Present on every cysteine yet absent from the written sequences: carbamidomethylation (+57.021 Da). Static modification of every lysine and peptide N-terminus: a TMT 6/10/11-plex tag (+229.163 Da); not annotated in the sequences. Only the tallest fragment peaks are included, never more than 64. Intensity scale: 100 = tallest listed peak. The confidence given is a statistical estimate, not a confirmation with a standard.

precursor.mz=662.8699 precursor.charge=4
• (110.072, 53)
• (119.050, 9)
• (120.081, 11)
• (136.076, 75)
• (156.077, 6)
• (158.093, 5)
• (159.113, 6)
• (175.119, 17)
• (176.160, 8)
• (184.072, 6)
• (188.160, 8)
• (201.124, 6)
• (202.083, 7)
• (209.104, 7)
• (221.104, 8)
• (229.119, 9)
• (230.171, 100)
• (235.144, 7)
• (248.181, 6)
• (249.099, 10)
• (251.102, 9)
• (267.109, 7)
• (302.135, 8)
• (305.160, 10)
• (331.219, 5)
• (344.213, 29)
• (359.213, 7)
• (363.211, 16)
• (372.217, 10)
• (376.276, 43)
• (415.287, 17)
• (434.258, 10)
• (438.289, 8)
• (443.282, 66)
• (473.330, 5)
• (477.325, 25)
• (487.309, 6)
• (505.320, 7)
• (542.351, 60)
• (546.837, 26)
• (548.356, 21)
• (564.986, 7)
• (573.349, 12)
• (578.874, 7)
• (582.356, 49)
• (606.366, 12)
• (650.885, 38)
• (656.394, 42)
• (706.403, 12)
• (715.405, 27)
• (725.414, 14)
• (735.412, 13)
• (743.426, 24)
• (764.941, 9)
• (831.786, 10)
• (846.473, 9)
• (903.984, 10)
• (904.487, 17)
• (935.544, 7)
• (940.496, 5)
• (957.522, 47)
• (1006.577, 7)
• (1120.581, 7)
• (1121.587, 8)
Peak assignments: 376.28: y1, 477.33: y2, 606.37: y3, 735.41: y4, 546.84: y5(2+), 582.36: y6(2+), 650.89: y7(2+), 434.26: y7(3+), 715.41: y8(2+), 764.94: y9(2+), 846.47: y10(2+), 903.98: y11(2+), 344.21: b1, 443.28: b2, 542.35: b3, 656.39: b4, 743.43: b5, 957.52: b7, 1120.58: b8, 573.35: y6-H2O(2+), 706.40: y8-H2O(2+), 725.41: b5-H2O, 940.50: b7-NH3, 415.29: a2, 184.07: int(NS-H2O), 201.12: int(VE-CO), 202.08: int(NS), 209.10: int(HA), 229.12: int(VE), 249.10: int(EH-H2O), 267.11: int(EH), 302.14: int(SVD), 487.31: int(KE), 110.07: imm. H, 136.08: imm. Y, 230.17: cleaved tag, 904.49: y11(2+)+i, 1121.59: b8+i
Potential peptides:
  NVVNSVDYVEHAKEETK, probability 99%
Mods: only the fixed ones
Molecular formula: C108[13C]12H193N26[15N]3O37
Precursor error: +3.0 ppm
Explained intensity: 80%
Backbone bonds with an ion: 16 of 16
From protein: Syntaxin-2 (Stx2, Q00262)

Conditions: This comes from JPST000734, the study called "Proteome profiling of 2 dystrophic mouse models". Organism of origin: Mus musculus. Recorded for this sample: strain: C57BL/6 background; material: tibialis anterior muscle; health: mixed: healthy and Duchenne muscular dystrophy models; time: 16 weeks of age; multiplexed genotypes: wild type, mdx, mdx52 (3 mice each); fraction: IEF fraction 72. Digestion: trypsin. For these measurements the instrument was Q Exactive and fragmentation was done by HCD.